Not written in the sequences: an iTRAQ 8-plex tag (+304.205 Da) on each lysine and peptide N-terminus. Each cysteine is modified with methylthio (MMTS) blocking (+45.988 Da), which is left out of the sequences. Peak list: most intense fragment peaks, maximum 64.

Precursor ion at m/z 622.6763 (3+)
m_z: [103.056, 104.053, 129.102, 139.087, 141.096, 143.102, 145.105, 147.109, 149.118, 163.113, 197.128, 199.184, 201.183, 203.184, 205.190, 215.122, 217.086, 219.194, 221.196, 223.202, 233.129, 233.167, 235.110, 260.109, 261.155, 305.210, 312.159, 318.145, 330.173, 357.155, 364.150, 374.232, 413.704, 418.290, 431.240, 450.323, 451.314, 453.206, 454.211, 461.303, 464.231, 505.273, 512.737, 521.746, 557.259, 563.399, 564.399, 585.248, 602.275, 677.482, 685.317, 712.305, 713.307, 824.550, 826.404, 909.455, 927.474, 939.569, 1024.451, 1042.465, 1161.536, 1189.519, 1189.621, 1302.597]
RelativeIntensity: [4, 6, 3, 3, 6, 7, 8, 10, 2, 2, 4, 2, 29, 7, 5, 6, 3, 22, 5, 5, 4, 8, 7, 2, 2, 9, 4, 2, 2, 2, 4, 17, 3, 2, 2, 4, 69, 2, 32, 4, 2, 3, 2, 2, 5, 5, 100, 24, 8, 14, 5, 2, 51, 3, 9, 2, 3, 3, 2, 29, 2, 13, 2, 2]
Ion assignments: y2 = 564.399, y1 = 451.314, b3 = 713.307, b1 = 454.211, b6 = 1042.465, b2 = 585.248, y3 = 677.482, b7 = 1189.519, b4 = 826.404, tag ion = 305.210, M immonium = 104.053, a2 = 557.259, a3 = 685.317, int. TDF = 364.150, y4 = 824.550, y5 = 939.569, b8 = 1302.597, a7 = 1161.536, b6-H2O = 1024.451
Possible identities:
1) CMQLTDFILK, probability 0.99
Modified residues: only the fixed ones
Bond coverage: 9 of 9
From protein: Large ribosomal subunit protein eL14 (RPL14, P50914)
Residues: 54-63
Protein's organism: Homo sapiens

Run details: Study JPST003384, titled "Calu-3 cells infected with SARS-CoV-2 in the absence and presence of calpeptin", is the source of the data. Material from Homo sapiens was analysed. The study examines how the proteome of the human lung adenocarcinoma cell line Calu-3 changes on SARS-CoV-2 infection. Infection was done with and without calpeptin, a cysteine protease inhibitor that acts on the viral protease Mpro and on host cathepsin L and calpain. Each sample was fractionated, apparently by cation exchange, and the fractions were analysed by LC-MS/MS. The sample: strain: Calu-3; material: cells. Protein digestion was performed with trypsin. Spectrometer: TripleTOF 5600.